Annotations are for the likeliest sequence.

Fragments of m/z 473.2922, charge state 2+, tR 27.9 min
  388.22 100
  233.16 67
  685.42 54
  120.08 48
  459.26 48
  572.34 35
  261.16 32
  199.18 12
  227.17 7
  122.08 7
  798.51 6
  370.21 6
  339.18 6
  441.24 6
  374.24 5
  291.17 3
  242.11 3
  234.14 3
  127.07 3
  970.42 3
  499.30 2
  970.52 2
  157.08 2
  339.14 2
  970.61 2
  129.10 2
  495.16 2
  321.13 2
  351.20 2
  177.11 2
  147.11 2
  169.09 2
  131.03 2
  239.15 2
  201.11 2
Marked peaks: 120.08 immonium F | 129.10 y1-H2O | 147.11 y1 | 199.18 internal LI-CO | 227.17 internal LI | 233.16 a2 | 234.14 y2 | 242.11 internal PGS | 261.16 b2 | 291.17 y3 | 370.21 y4-H2O | 374.24 b3 | 388.22 y4 | 441.24 y5-H2O | 459.26 y5 | 572.34 y6 | 685.42 y7 | 798.51 y8
Best match: FLIIAPGSK
Confidence in the match: 0.99
PTMs: none
Monoisotopic mass: 944.5695 Da
Mass error: +0.4 ppm
Share of listed intensity explained: 91%
Bond coverage: 8 of 8
Order not fixed by the main ion series: none

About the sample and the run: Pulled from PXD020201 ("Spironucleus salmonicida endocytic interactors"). The sample was obtained from Spironucleus salmonicida. Protease used: trypsin. The instrument in this experiment was Orbitrap Fusion Lumos.